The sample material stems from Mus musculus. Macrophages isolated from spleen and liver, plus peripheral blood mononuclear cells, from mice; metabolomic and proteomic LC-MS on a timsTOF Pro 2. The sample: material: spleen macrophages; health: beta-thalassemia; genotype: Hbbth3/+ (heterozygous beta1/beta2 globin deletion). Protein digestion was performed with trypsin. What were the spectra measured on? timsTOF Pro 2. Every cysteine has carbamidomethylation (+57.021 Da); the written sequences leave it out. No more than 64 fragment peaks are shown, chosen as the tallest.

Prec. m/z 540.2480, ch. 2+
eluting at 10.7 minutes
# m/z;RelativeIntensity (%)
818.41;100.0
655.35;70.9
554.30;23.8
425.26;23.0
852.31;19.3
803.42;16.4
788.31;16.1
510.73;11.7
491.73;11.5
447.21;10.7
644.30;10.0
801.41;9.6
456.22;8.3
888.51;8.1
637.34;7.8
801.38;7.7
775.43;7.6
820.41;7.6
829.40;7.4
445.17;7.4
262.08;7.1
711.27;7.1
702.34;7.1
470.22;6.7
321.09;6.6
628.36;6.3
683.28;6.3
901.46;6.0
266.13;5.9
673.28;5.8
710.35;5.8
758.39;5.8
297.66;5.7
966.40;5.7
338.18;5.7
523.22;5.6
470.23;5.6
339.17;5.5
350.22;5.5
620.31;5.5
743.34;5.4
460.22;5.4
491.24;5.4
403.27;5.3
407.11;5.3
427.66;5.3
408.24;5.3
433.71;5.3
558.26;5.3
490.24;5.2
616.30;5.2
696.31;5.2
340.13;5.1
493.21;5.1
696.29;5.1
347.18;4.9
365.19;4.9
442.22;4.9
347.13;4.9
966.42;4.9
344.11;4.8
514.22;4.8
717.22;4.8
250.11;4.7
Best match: NM[Oxidation]YTEHLR
Est. probability: 99%
Next best: -
Mods: oxidation on M2
Molecular formula: C45H70N14O15S
Calculated mass: 1078.4866 Da
Precursor error: -4.7 ppm
Explained intensity: 38%
Backbone bonds with an ion: 4 of 7
Source protein: Epididymis-specific alpha-mannosidase (Man2b2, O54782)
Protein positions: 433-440
Taxon: Mus musculus
Stretches of unproven order: N1-M2, H6-R8
What each peak is: 425.26 (y3); 554.30 (y4); 655.35 (y5); 818.41 (y6); 262.08 (b2); 637.34 (y5-H2O); 801.38 (y6-NH3)